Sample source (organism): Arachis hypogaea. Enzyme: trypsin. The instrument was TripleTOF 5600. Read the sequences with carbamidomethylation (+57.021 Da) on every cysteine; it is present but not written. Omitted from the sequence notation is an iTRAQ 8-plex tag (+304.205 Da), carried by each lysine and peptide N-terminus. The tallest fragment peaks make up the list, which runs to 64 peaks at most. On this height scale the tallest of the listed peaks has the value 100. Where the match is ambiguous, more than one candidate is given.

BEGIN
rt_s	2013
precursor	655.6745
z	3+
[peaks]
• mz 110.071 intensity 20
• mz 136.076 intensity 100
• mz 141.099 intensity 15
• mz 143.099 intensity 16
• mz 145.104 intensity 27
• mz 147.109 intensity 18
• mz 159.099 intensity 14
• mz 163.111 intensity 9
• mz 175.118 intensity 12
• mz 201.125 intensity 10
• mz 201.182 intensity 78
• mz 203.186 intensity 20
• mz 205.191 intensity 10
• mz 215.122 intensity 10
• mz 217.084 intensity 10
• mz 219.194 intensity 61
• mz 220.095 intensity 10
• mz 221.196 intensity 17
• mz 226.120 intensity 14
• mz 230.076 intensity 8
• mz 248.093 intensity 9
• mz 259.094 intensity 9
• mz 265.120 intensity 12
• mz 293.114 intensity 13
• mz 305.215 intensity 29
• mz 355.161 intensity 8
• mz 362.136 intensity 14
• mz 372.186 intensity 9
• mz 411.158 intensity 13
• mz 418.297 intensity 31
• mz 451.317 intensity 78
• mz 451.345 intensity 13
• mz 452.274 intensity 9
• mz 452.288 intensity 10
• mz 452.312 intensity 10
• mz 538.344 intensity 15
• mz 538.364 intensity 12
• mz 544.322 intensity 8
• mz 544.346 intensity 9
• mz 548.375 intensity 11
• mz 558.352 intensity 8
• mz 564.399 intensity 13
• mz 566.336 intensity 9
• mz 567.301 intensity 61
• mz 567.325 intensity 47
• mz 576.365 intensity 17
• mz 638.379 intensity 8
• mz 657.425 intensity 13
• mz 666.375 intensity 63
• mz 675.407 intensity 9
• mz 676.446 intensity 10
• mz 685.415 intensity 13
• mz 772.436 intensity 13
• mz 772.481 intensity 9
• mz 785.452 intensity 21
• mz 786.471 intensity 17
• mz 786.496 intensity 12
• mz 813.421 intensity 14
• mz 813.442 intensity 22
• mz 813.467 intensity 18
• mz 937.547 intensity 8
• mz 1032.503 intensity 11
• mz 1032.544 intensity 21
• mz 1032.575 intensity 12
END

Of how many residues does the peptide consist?
Its length is 11 residues.

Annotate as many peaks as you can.
y1 (451.317), b1 (452.288), y2 (566.336), b2 (567.301), a3 (638.379), b3 (666.375), a4 (785.452), b4 (813.442)

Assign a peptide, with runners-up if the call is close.
1. FDVFINDEDDK (99%)

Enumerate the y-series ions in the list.
y1 and y2.

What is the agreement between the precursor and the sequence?
The expected m/z is 655.6736, making the error +1.4 ppm.